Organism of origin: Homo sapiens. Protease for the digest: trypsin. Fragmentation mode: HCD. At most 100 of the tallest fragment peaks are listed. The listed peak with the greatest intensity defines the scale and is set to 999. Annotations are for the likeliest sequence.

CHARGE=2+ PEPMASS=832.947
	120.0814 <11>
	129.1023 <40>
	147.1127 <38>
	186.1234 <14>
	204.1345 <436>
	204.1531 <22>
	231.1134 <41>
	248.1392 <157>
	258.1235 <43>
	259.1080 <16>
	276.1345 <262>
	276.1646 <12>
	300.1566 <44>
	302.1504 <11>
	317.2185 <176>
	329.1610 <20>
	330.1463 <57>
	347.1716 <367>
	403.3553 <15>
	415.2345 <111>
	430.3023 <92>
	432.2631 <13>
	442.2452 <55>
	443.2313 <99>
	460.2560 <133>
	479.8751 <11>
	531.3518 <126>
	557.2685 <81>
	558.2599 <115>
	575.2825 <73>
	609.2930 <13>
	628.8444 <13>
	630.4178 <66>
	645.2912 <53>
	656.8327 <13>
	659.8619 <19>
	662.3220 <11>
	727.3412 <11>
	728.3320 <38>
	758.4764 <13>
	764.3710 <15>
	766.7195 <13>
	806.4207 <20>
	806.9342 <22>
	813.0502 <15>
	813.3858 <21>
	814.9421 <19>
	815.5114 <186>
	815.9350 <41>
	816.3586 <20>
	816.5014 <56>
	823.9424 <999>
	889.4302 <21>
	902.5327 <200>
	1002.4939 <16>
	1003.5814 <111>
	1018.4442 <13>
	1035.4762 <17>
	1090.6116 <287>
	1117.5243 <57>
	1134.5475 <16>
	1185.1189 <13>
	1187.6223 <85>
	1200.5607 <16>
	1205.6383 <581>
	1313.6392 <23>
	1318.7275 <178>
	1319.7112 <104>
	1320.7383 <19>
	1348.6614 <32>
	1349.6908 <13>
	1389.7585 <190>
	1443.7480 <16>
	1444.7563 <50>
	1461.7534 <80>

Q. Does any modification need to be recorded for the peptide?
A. No, none.

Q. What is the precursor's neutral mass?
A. Using (m/z − 1.00728) × 2, the mass is 1663.879 Da.

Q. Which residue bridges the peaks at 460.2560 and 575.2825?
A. The gap comes to 115.0265. The residue that fits is aspartate (D), residue mass 115.0269.

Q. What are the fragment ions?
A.
- imm F, 120.0814
- y1-18, 129.1023
- y1, 147.1127
- y2-18, 186.1234
- y2, 204.1345
- a2, 248.1392
- b2-18, 258.1235
- b2-17, 259.1080
- b2, 276.1345
- internal-AID, 300.1566
- y3, 317.2185
- b3-18, 329.1610
- b3-17, 330.1463
- b3, 347.1716
- y4, 430.3023
- a4, 432.2631
- b4-18, 442.2452
- b4-17, 443.2313
- b4, 460.2560
- y5, 531.3518
- b5-18, 557.2685
- b5-17, 558.2599
- b5, 575.2825
- y6, 630.4178
- b6-17, 645.2912
- y13^2, 659.8619
- b6, 662.3220
- y7, 758.4764
- parent-18^2, 823.9424
- y9, 902.5327
- y10, 1003.5814
- b10-17, 1018.4442
- b10, 1035.4762
- y11, 1090.6116
- b11-17, 1117.5243
- b11, 1134.5475
- y12-18, 1187.6223
- y12, 1205.6383
- y13, 1318.7275
- y14, 1389.7585
- b14-18, 1443.7480
- b14, 1461.7534

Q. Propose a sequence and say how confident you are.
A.
#1 QFAIDSTSGQVTLIGK (confidence 0.99)

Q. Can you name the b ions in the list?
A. b2, b3, b4, b5, b6, b10, b11 and b14.